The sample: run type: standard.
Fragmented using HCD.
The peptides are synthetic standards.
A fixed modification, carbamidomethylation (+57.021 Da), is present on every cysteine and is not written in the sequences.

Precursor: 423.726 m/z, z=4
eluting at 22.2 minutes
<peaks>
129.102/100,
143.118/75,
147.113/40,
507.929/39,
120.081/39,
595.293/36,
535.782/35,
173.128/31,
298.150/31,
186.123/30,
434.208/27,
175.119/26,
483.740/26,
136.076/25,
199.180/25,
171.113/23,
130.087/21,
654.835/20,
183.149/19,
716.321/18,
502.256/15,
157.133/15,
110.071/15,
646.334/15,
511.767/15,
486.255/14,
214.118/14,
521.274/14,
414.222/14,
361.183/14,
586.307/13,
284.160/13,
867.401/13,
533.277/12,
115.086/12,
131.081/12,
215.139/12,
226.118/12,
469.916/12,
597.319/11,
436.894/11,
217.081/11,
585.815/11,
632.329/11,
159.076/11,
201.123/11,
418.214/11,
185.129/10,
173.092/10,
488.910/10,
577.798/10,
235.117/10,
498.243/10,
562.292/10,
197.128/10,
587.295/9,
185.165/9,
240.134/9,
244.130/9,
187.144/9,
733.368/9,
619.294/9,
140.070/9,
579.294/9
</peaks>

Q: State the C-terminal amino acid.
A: It is arginine (R).

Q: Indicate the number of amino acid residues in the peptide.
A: Its length is 16 residues.

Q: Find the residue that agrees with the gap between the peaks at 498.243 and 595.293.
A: That is a gap of 97.050, so it matches proline (P) (residue mass 97.053).

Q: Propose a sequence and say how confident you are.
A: AVNVDKVVGTNPHADR, 0.99

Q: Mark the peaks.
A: {"175.119": "y1+", "361.183": "y3+", "498.243": "y4+", "595.293": "y5+", "298.150": "y5++", "867.401": "y8+", "434.208": "y8++", "483.740": "y9++", "533.277": "y10++", "597.319": "y11++", "654.835": "y12++", "436.894": "y12+++", "469.916": "y13+++", "507.929": "y14+++", "171.113": "b2+", "646.334": "y12-NH3++", "143.118": "a2+", "110.071": "H immonium"}

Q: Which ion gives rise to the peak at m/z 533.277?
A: At m/z 533.277: y10++, corresponding to the last 10 residues (VVGTNPHADR), charge 2+.